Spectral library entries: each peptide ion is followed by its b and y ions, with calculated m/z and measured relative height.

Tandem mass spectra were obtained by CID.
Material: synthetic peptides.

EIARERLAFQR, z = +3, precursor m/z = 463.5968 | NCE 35
175.119 22 y(1)+
225.627 7 y(3)++
243.134 2 b(2)+
303.178 11 y(2)+
314.171 4 b(3)+
378.212 43 b(6)++
395.738 94 y(6)++
434.754 6 b(7)++
450.246 50 y(3)+
470.272 9 b(4)+
521.283 87 y(4)+
538.310 4 y(8)++
543.806 44 b(9)++
573.828 6 y(9)++
599.315 69 b(5)+
607.836 100 b(10)++
630.370 4 y(10)++
634.367 44 y(5)+

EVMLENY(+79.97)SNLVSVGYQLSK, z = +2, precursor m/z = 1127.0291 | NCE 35
360.159 1 b(3)+
475.287 3 y(4)+
602.285 2 b(5)+
638.351 4 y(5)+
695.372 56 y(6)+
716.328 2 b(6)+
769.369 1 y(13)++
794.441 14 y(7)+
881.473 100 y(8)+
890.911 1 y(15)++
947.453 8 y(16)++
959.358 5 b(7)+
980.541 28 y(9)+
1012.974 7 y(17)++
1046.390 5 b(8)+
1062.508 1 y(18)++
1093.625 6 y(10)+
1160.433 3 b(9)+
1207.668 5 y(11)+
1273.517 12 b(10)+
1294.700 11 y(12)+
1372.585 42 b(11)+
1459.617 4 b(12)+
1537.730 4 y(13)+
1558.686 7 b(13)+
1615.707 2 b(14)+
1651.773 11 y(14)+
1778.771 3 b(15)+
1780.815 2 y(15)+
1906.829 1 b(16)+

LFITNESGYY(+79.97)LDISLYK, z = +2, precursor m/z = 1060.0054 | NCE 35
310.176 1 y(2)+
374.244 6 b(3)+
423.260 6 y(3)+
475.292 6 b(4)+
510.292 41 y(4)+
589.334 7 b(5)+
623.376 18 y(5)+
629.294 4 y(9)++
657.805 4 y(10)++
701.321 15 y(11)++
718.377 18 b(6)+
738.403 22 y(6)+
765.842 6 y(12)++
805.409 13 b(7)+
822.863 10 y(13)++
851.487 25 y(7)+
862.430 5 b(8)+
873.387 34 y(14)++
929.929 45 y(15)++
1003.463 16 y(16)++
1025.494 13 b(9)+
1094.517 45 y(8)+
1257.580 20 y(9)+
1268.523 11 b(10)+
1314.602 77 y(10)+
1381.608 9 b(11)+
1401.634 100 y(11)+
1496.635 16 b(12)+
1530.676 15 y(12)+
1609.719 27 b(13)+
1644.719 31 y(13)+
1696.751 5 b(14)+
1745.767 23 y(14)+
1809.835 5 b(15)+
1858.851 2 y(15)+
1972.898 5 b(16)+

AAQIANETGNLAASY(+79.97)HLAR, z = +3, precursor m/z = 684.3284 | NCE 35
271.140 13 b(3)+
359.240 1 y(3)+
384.224 10 b(4)+
413.684 2 y(6)++
449.203 3 y(7)++
455.261 13 b(5)+
484.721 2 y(8)++
541.263 3 y(9)++
569.304 4 b(6)+
598.285 5 y(10)++
626.795 20 y(11)++
677.319 18 y(12)++
698.347 3 b(7)+
741.840 17 y(13)++
798.862 63 y(14)++
799.394 32 b(8)+
826.361 4 y(6)+
834.380 94 y(15)++
856.416 1 b(9)+
890.923 100 y(16)++
897.398 4 y(7)+
903.415 1 b(17)++
954.952 7 y(17)++
968.435 1 y(8)+

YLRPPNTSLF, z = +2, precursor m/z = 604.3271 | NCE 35
279.170 7 y(2)+
421.730 5 b(7)++
433.256 61 b(3)+
465.246 16 b(8)++
467.250 3 y(4)+
521.788 100 b(9)++
522.795 26 y(9)++
530.309 8 b(4)+
581.293 10 y(5)+
678.346 2 y(6)+
741.404 3 b(6)+
775.398 52 y(7)+
842.452 5 b(7)+
929.484 16 b(8)+
1042.568 16 b(9)+

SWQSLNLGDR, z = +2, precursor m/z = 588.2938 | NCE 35
175.119 2 y(1)+
274.119 41 b(2)+
290.146 8 y(2)+
347.167 24 y(3)+
402.177 12 b(3)+
451.738 29 y(8)++
460.251 43 y(4)+
489.209 10 b(4)+
544.778 2 y(9)++
574.294 49 y(5)+
602.293 10 b(5)+
687.378 18 y(6)+
716.336 100 b(6)+
774.410 73 y(7)+
829.420 14 b(7)+
886.442 8 b(8)+
902.469 78 y(8)+
1001.469 4 b(9)+